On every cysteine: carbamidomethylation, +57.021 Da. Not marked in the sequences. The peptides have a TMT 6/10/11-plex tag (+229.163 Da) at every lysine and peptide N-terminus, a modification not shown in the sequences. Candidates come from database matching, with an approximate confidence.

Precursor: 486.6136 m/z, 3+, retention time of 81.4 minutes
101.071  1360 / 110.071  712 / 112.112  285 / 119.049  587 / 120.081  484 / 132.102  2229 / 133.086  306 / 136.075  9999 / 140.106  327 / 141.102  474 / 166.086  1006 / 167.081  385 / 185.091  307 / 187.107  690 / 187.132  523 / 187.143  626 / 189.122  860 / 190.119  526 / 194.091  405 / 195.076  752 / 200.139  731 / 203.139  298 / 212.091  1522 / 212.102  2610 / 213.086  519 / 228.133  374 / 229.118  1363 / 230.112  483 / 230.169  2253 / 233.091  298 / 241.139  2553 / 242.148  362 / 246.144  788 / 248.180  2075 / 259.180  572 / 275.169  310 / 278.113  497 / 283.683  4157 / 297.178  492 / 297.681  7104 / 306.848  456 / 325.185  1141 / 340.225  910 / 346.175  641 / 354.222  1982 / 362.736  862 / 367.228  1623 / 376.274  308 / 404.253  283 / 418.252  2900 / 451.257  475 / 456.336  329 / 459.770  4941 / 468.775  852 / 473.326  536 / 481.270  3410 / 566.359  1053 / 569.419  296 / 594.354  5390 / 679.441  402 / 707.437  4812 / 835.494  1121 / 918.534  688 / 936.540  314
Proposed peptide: HNLLQTLYNI, probability 99%
Molecular formula: C64[13C]4H109N16[15N]O18
Calculated monoisotopic mass: 1456.8241 Da
Mass error: -3.5 ppm
Intensity explained: 71%
Cleavages seen: 8 of 9
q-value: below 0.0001
Protein's organism: Mus musculus
Neutral mass: 1456.819 Da
Peak annotations: y1 (132.102); y2 (246.144); b1 (367.228); b2 (481.270); b2^2 (241.139); b3 (594.354); b3^2 (297.681); b4 (707.437); b4^2 (354.222); b5 (835.494); b5^2 (418.252); b6 (936.540); b6^2 (468.775); y2-18 (228.133); y2-17 (229.118); b6-18 (918.534); b6-18^2 (459.770); a3 (566.359); a4 (679.441); internal QT-18 (212.102); internal QT (230.112); internal LQ (242.148); internal YN (278.113); imm. Q (101.071); imm. H (110.071); imm. Y (136.075); whole tag (230.169)

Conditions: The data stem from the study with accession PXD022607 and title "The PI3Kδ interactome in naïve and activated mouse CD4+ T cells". Derived from Mus musculus. Recorded for this sample: material: CD4+ T cell blasts; extract: streptavidin affinity purification; mixed: p110δ-AviTag vs control pull-down, unstimulated vs TCR-stimulated. Proteolysis was carried out with trypsin. The instrument in this experiment was Q Exactive Plus; ions were fragmented by HCD.